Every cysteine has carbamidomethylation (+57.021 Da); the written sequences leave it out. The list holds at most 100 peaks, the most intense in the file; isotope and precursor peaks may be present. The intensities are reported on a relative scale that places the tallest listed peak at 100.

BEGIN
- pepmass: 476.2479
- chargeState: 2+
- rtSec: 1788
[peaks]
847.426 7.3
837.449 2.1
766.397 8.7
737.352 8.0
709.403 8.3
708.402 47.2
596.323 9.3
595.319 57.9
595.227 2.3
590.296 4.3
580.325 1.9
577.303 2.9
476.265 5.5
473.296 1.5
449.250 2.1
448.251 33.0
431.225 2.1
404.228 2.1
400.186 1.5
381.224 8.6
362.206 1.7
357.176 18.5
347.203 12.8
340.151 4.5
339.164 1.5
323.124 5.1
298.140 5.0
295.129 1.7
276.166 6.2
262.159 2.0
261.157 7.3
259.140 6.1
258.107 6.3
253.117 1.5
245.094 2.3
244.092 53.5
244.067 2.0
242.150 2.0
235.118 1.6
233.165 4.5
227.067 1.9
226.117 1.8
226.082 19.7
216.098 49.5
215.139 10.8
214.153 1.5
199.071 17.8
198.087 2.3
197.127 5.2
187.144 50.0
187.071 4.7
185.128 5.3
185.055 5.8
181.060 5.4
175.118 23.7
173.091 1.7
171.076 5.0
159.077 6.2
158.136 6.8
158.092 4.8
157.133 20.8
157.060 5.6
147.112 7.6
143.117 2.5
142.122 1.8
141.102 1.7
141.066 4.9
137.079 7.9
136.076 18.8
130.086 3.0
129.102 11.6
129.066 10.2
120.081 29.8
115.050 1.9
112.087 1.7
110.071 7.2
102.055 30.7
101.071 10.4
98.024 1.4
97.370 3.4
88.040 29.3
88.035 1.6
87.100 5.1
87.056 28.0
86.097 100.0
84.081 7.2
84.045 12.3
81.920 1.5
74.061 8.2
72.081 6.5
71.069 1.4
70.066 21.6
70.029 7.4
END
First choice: NELFTATR - almost certain
Monoisotopic mass: 950.4821 Da
Matched intensity: 59%
Bond coverage: 7 of 7
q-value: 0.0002
Organism: Escherichia coli
Precursor neutral mass: 950.481 Da
Order not fixed by the main ion series: none
Fragment assignments:
m/z 175.118: y1 +R
m/z 276.166: y2 +T
m/z 347.203: y3 +A
m/z 448.251: y4 +T
m/z 595.319: y5 +F
m/z 708.402: y6 +L
m/z 837.449: y7 +E
m/z 244.092: b2 +NE
m/z 357.176: b3 +L
m/z 158.092: y1-NH3
m/z 259.140: y2-NH3
m/z 431.225: y4-NH3
m/z 577.303: y5-H2O
m/z 226.082: b2-H2O
m/z 227.067: b2-NH3
m/z 339.164: b3-H2O
m/z 340.151: b3-NH3
m/z 87.056: a1
m/z 216.098: a2
m/z 173.091: internal TA
m/z 362.206: internal LFT
m/z 74.061: T immonium
m/z 84.045: E-H2O immonium
m/z 86.097: L/I immonium
m/z 102.055: E immonium
m/z 112.087: R-NH3 immonium
m/z 120.081: F immonium
m/z 87.100: L/I immonium isotope
m/z 245.094: b2 isotope
m/z 449.250: y4 isotope
m/z 596.323: y5 isotope
m/z 709.403: y6 isotope

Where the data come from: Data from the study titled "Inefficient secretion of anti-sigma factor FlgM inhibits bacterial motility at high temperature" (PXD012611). The sample material stems from Escherichia coli. Sample details: run type: fraction series; material: cells; pool: peptides of all growth temperatures (37°C and 42°C); extract: high pH reversed-phase peptide fraction. Cleavage enzyme: trypsin. Note that the instrument was Q Exactive.